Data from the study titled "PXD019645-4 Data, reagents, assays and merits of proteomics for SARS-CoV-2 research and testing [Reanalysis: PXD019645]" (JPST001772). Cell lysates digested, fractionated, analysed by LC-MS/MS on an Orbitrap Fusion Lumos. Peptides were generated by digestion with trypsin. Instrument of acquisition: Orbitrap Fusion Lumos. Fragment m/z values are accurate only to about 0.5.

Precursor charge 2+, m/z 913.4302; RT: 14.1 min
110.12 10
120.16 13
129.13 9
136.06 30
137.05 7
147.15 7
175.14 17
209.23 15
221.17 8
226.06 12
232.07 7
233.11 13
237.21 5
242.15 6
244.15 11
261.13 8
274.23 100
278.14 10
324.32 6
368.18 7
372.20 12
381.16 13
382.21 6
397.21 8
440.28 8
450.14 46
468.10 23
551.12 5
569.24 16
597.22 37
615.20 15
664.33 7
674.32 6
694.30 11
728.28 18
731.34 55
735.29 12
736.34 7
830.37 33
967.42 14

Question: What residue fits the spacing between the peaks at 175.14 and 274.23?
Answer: The observed gap, 99.09, agrees with the residue mass of valine (V), 99.07.

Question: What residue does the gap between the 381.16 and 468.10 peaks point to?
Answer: Gap of 86.94 observed, consistent with residue mass 87.03 for serine (S).

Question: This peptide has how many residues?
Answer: A total of 17 residues.

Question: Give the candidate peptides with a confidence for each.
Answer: (-17.03)-QPDGSFLMHVGGEVDVR, 0.99

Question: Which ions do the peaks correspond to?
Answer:
110.12 Imm-H
120.16 Imm-F
175.14 y1
209.23 b2
274.23 y2
372.20 y3-NH3
381.16 b4
440.28 a5
450.14 b5-H2O
468.10 b5
597.22 b6-H2O
615.20 b6
674.32 y6
728.28 b7
731.34 y7
830.37 y8
967.42 y9

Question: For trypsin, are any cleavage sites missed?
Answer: No.

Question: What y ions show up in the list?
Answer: y1, y2, y6, y7, y8 and y9.

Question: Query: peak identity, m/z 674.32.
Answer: mz=674.32; ion=y6; description=the last 6 residues (GEVDVR), charge 1+

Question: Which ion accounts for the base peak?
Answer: m/z 274.23 = y2; the last 2 residues (VR), charge 1+.